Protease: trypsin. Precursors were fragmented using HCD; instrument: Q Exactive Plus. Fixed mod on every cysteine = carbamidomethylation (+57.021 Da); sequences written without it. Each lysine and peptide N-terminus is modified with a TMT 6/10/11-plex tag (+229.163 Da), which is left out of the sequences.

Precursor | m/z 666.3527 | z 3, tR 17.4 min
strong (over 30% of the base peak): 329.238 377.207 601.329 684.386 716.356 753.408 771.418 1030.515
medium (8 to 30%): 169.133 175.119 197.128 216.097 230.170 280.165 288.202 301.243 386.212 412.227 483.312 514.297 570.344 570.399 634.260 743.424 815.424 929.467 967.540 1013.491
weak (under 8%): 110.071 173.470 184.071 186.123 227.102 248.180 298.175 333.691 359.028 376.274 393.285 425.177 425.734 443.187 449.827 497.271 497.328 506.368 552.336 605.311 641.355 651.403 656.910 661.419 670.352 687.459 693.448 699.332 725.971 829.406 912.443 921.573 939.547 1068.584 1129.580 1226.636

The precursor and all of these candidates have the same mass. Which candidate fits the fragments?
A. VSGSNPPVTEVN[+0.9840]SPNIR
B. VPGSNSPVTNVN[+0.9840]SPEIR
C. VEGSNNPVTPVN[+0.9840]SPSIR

The peptide is VPGSNSPVTNVN[+0.9840]SPEIR (B). b and y ion matches: 10 for A, 17 for B and 5 for C.

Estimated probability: 99%
Peak assignments: 169.13 int(PV-CO), 175.12 y1, 197.13 int(PV), 216.10 int(TN), 227.10 int(PE), 230.17 whole tag, 280.17 int(PVT-H2O), 288.20 y2, 298.18 int(PVT), 301.24 a1, 329.24 b1, 443.19 int(PGSNS), 483.31 b3, 497.27 y4-NH3, 514.30 y4, 552.34 b4-H2O, 570.34 b4, 601.33 y5, 605.31 y11-NH3 2+, 684.39 b5, 699.33 y6-NH3, 716.36 y6, 743.42 a6, 753.41 b6-H2O, 771.42 b6, 815.42 y7, 912.44 y8-NH3, 929.47 y8, 939.55 a8, 967.54 b8, 1013.49 y9-NH3, 1030.52 y9, 1068.58 b9, 1129.58 y10, 1226.64 y11